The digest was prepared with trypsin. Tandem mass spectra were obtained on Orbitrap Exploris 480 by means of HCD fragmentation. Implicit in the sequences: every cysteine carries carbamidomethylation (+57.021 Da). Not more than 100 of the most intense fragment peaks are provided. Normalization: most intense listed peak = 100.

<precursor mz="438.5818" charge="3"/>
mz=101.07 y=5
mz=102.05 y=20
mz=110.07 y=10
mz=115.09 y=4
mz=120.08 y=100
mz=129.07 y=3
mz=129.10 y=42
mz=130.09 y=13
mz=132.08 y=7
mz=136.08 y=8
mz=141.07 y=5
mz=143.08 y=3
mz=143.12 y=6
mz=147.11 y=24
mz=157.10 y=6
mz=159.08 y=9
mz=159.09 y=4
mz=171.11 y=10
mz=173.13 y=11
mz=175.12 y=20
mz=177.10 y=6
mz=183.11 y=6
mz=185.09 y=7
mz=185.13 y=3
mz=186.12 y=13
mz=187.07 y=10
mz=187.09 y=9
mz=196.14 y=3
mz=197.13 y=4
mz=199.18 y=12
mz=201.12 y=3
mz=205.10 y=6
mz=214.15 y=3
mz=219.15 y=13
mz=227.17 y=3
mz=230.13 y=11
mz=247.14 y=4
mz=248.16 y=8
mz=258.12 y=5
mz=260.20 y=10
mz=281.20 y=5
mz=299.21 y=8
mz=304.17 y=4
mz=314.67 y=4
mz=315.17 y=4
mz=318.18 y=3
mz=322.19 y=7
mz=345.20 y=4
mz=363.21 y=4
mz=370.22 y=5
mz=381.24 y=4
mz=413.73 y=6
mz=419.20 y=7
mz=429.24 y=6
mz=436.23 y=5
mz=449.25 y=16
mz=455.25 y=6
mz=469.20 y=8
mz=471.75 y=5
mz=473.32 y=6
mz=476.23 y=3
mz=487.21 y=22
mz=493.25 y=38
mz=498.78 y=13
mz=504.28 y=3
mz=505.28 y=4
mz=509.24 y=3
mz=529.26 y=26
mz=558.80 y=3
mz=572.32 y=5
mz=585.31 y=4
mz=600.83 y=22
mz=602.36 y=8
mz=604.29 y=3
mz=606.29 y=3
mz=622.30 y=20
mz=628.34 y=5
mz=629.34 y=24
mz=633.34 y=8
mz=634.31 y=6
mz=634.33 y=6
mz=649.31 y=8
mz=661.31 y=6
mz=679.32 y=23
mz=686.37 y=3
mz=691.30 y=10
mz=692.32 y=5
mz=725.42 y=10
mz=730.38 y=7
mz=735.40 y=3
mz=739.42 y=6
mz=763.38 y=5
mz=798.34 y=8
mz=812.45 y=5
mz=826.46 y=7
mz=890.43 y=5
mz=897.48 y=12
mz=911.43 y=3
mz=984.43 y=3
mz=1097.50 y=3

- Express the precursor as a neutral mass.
  M = (m/z − 1.00728) × 3 = 1312.724 Da.

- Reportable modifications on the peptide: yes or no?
  No, nothing to report.

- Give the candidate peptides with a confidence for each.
  LGFVASHEGLKR, secure

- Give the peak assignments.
  102.05: imm(E), 110.07: imm(H), 120.08: imm(F), 143.12: a2+, 171.11: b2+, 175.12: y1+, 299.21: int(GLK), 304.17: int(GFV), 318.18: b3+, 370.22: y6++, 413.73: y7++, 449.25: y8++, 473.32: y4+, 498.78: y9++, 572.32: y10++, 600.83: y11++, 602.36: y5+, 739.42: y6+, 826.46: y7+, 897.48: y8+
Likely co-fragmented peptide: KGDEGFGEGNFR (3+, m/z 438.20): 186.12: b2+, 322.19: y2+, 436.23: y3+, 487.21: b5+, 493.25: y4+, 679.32: y6+, 691.30: b7+